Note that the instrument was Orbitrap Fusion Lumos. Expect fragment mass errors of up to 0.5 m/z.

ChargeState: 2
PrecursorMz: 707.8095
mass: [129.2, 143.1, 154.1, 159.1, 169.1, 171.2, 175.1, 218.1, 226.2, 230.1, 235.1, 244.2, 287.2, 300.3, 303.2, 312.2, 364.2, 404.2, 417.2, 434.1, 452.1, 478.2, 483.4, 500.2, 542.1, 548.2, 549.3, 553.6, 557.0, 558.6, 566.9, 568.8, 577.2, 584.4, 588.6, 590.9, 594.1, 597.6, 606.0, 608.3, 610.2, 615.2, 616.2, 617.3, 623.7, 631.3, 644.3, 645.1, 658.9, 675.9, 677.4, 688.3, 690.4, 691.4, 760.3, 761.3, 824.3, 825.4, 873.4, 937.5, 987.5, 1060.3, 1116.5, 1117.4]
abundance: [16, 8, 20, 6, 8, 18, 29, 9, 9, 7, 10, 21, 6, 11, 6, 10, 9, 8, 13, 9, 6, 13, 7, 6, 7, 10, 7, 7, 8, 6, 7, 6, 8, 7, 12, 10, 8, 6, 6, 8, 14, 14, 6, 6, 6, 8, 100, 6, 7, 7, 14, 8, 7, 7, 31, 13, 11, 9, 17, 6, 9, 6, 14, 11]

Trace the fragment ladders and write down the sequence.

Given a precursor m/z of 707.8095 and a charge of 2+, the neutral mass equals 1413.604 Da.

Take water plus a proton (19.018) as the start and read the y series from the C-terminus:
y1 175.1: +156.1 = R
y2 303.2: +128.1 = K/Q
y3 417.2: +114.0 = N
y4 548.2: +131.0 = M
y5 677.4: +129.2 = E
y6 824.3: +146.9 = a mass that would fit F, or M(+15.99)
y7 937.5: +113.2 = L/I
From the last y ion to the whole peptide (MH+): 477.1 = an unresolved gap

Start at 1.007 (a proton) and follow the b series from the N-terminus:
b? 235.1: +234.1 = an unresolved gap
b? 364.2: +129.1 = E
b? 478.2: +114.0 = N

Sequence with mass gaps: [gap 234.1]ENL[gap 146.9]EMN(K/Q)R. Any L could be I.

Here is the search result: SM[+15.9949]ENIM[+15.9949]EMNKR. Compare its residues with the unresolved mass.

SM[+15.9949] weighs 234.067, for the gap of 234.1.
M[+15.9949] weighs 147.035, for the gap of 146.9.
Whole peptide: calculated 1413.605 Da, measured 1413.604.

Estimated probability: 99%
Fragment assignments: 175.1 = y1, 303.2 = y2, 417.2 = y3, 548.2 = y4, 677.4 = y5, 824.3 = y6, 937.5 = y7, 590.9 = y9++, 235.1 = b2, 364.2 = b3, 478.2 = b4